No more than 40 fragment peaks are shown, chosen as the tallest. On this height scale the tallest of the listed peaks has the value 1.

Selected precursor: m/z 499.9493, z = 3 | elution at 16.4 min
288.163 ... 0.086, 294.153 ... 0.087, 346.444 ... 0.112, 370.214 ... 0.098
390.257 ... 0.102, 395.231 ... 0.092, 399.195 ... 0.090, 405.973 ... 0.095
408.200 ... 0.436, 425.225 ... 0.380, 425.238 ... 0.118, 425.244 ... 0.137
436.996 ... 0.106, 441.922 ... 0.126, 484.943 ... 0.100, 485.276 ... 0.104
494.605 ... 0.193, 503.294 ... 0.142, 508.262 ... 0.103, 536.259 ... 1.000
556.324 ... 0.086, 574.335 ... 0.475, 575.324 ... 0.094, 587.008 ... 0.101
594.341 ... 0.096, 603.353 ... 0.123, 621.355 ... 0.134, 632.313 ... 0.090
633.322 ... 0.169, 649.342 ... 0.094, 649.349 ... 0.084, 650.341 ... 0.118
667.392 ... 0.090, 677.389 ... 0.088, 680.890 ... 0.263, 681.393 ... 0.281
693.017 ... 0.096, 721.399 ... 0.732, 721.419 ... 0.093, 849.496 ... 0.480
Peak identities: 503.29 is y(4) | 574.34 is y(5) +A | 721.40 is y(6) +F | 849.50 is y(7) +K | 680.89 is y(12)++ | 294.15 is b(3) +HGV | 408.20 is b(4) +N | 536.26 is b(5) +Q | 649.34 is b(6) +L | 556.32 is y(5)-H2O | 632.31 is b(6)-NH3 | 508.26 is a(5) | 681.39 is y(12)++ 13C
Peptide candidates:
1) HGVNQLKFARSLQ 99%
PTMs: none
Chemical formula: C66H108N22O18
Monoisotopic mass: 1496.8212 Da
Matched intensity: 57%
Backbone bonds with an ion: 8 of 12
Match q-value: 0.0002
Protein match: Large ribosomal subunit protein eL15 (Rpl15, Q9CZM2)
Order not fixed by the main ion series: G2-V3, R10-Q13

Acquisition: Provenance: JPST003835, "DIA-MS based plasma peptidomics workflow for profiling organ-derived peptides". The sample comes from Mus musculus. Recorded for this sample: material: pancreas; extract: endogenous peptide extract. The spectra come from peptides that were not subjected to protease digestion. MS used: timsTOF HT.